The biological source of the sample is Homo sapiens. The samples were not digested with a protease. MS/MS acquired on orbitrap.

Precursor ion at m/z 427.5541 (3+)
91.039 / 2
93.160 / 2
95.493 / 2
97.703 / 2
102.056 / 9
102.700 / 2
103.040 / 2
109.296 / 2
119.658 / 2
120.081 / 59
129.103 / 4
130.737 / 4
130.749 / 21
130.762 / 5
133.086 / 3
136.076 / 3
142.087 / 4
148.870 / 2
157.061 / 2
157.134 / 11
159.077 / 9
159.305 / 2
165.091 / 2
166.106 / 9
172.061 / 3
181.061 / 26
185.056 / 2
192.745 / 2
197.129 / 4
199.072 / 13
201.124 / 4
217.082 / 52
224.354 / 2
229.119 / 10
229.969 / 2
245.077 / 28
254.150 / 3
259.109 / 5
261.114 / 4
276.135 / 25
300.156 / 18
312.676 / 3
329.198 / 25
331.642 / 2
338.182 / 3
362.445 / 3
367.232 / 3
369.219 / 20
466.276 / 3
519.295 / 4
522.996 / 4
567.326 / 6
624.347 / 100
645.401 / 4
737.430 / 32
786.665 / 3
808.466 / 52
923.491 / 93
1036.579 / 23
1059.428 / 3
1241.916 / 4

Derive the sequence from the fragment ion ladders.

In neutral form, the 3+ precursor at m/z 427.5541 has a mass of 1279.640 Da.

Stepping through the y ions from the C-terminus, beginning from water plus a proton (19.018):
y2 338.182: +319.164 = a mass that would fit R + Y
y3 466.276: +128.094 = K
y4 567.326: +101.050 = T
y5 624.347: +57.021 = G
y6 737.430: +113.083 = L/I
y7 808.466: +71.036 = A
y8 923.491: +115.025 = D
y9 1036.579: +113.088 = L/I
Going from the last y ion to the whole peptide (MH+): 244.07 = a mass that would fit D + E, or M(+15.99) + P

Combined: [244.07 Da]LDALGTK[319.164 Da]. These steps give only the mass of each gap. L stands for leucine or isoleucine, which have the same mass.

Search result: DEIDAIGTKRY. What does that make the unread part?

244.07 Da is DE, whose residues add up to 244.070.
319.164 Da is RY, whose residues add up to 319.164.
Calculated mass 1279.641 Da; observed 1279.640 Da.

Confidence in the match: high
Fragment assignments: 102.056 (immonium E) | 136.076 (immonium Y) | 159.077 (int. GT) | 201.124 (int. ID-28) | 217.082 (a2) | 229.119 (int. ID) | 245.077 (b2) | 300.156 (int. IDA) | 312.676 (y5^2+) | 338.182 (y2) | 369.219 (y6^2+) | 466.276 (y3) | 567.326 (y4) | 624.347 (y5) | 737.430 (y6) | 808.466 (y7) | 923.491 (y8) | 1036.579 (y9)